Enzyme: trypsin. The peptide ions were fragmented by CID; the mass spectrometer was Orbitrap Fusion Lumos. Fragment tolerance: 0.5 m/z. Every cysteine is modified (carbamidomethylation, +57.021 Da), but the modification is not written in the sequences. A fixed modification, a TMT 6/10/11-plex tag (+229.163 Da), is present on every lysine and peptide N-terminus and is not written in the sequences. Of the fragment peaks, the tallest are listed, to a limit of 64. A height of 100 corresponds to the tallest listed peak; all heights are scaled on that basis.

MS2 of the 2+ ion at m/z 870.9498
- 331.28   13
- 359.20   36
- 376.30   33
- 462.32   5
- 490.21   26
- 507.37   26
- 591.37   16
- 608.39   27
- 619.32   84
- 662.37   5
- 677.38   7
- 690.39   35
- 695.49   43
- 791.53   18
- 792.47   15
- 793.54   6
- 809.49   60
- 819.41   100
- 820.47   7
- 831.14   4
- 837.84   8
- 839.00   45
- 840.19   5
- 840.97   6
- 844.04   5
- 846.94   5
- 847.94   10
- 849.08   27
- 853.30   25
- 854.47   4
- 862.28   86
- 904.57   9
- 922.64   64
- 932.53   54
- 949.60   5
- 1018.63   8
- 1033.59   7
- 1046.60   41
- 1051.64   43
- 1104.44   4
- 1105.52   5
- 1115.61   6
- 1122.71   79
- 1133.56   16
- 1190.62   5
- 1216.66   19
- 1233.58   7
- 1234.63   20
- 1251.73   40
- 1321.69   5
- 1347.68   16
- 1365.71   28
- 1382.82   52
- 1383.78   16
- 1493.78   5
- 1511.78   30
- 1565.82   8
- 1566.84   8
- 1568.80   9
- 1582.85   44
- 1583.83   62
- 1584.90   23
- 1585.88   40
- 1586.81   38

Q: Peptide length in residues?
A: 11 residues long.

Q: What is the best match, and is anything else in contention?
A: EMEAELNSTMK (confidence 0.99)

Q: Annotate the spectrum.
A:
m/z 331.28: a1
m/z 359.20: b1
m/z 376.30: y1
m/z 462.32: a2
m/z 490.21: b2
m/z 507.37: y2
m/z 591.37: a3
m/z 608.39: y3
m/z 619.32: b3
m/z 662.37: a4
m/z 677.38: y4-H2O
m/z 690.39: b4
m/z 695.49: y4
m/z 791.53: y5-H2O
m/z 809.49: y5
m/z 819.41: b5
m/z 820.47: b5 iso1
m/z 862.28: prec-H2O²⁺
m/z 904.57: y6-H2O or a6
m/z 922.64: y6
m/z 932.53: b6
m/z 1018.63: a7
m/z 1033.59: y7-H2O
m/z 1046.60: b7
m/z 1051.64: y7
m/z 1115.61: b8-H2O
m/z 1122.71: y8
m/z 1133.56: b8
m/z 1216.66: b9-H2O
m/z 1233.58: y9-H2O
m/z 1234.63: b9
m/z 1251.73: y9
m/z 1347.68: b10-H2O
m/z 1365.71: b10
m/z 1382.82: y10
m/z 1383.78: y10 iso1